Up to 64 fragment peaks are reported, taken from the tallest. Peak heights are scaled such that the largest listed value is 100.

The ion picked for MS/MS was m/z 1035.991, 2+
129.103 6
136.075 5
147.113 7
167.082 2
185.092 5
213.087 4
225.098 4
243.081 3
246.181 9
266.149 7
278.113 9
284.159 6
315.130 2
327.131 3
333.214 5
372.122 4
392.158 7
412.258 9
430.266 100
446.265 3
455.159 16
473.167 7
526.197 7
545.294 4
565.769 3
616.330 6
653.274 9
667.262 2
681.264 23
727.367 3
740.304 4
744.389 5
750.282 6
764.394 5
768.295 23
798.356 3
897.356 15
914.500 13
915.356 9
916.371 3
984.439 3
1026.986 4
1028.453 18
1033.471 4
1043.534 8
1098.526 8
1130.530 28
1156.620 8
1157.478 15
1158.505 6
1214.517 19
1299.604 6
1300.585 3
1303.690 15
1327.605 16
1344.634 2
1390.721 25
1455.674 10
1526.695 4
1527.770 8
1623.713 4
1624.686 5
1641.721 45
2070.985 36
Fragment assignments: 147.113 y1; 246.181 y2; 333.214 y3; 430.266 y4; 545.294 y5; 616.330 y6; 744.389 y7; 914.500 y9; 1043.534 y10; 1156.620 y11; 1303.690 y12; 1390.721 y13; 1527.770 y14; 764.394 y14(2+); 243.081 b2; 372.122 b3; 473.167 b4; 681.264 b6; 768.295 b7; 915.356 b8; 1028.453 b9; 1214.517 b11; 1327.605 b12; 1455.674 b13; 1526.695 b14; 1641.721 b15; 129.103 y1-18; 412.258 y4-18; 727.367 y7-17; 455.159 b4-18; 526.197 b5-18; 750.282 b7-18; 897.356 b8-18; 1623.713 b15-18; 1624.686 b15-17; 653.274 a6; 740.304 a7; 1299.604 a12; 1026.986 prec-18(2+); 2070.985 prec; 167.082 int. PS-18; 185.092 int. PS; 213.087 int. DP; 225.098 int. HS; 266.149 int. PSV-18; 284.159 int. PSV; 315.130 int. QAD
Rank 1: C(pyrocam)VETAHSFLEGLQADPSVK
Certainty: 75%

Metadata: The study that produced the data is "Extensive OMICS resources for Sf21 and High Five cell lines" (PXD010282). The study covers Spodoptera frugiperda and Trichoplusia ni. Conditions of this sample: strain: High Five; material: cells; extract: tryptic peptides, high pH reversed-phase prefractionated; method: MaxQuant Andromeda peak list, HCD FTMS. Protein cleavage by trypsin. Peaks come from MaxQuant's processed lists, in which most multiply charged fragments are given as 1+.